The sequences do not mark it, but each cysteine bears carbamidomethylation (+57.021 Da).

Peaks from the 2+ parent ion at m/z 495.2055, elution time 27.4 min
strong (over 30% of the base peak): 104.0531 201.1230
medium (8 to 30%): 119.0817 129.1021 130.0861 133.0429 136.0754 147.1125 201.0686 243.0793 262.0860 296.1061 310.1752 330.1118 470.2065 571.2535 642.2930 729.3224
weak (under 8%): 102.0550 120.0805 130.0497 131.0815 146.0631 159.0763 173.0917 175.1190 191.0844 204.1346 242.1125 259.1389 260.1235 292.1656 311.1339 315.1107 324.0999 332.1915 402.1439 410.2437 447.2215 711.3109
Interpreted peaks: 104.0531 [immonium M], 310.1752 [y2], 129.1021 [y1-H2O], 147.1125 [y1], 136.0754 [immonium Y], 470.2065 [y3], 729.3224 [y6], 571.2535 [y4], 133.0429 [immonium C(cam)], 296.1061 [int(CY-CO)], 243.0793 [b2-H2O], 130.0861 [y1-NH3], 262.0860 [int(TC)], 330.1118 [b3-H2O], 642.2930 [y5], 159.0763 [int(SA)], 131.0815 [int(SA-CO)], 102.0550 [a1], 292.1656 [y2-H2O], 242.1125 [int(SAT-H2O)], 130.0497 [b1], 324.0999 [int(CY)], 260.1235 [int(SAT)], 173.0917 [int(AT)], 711.3109 [y6-H2O]
First choice: [+42.0106]-SMSATCYK (confidence 0.99)
Chemical formula: C40H64N10O15S2
Calculated monoisotopic mass: 988.3994 Da
Error: -3.0 ppm
Intensity explained: 76%
Backbone bonds with an ion: 7 of 7
From protein: CCHC-type zinc finger nucleic acid binding protein (CNBP, Q8T8R1)
Position in protein: 2-9
Order not fixed by the main ion series: none

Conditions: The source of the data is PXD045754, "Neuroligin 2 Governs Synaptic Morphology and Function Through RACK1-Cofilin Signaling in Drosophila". Organism of origin: Drosophila melanogaster. Sample conditions: extract: affinity pull-down. The protein sample was treated with trypsin for digestion. Mass spectrometer: Q Exactive. Fragmentation method: HCD.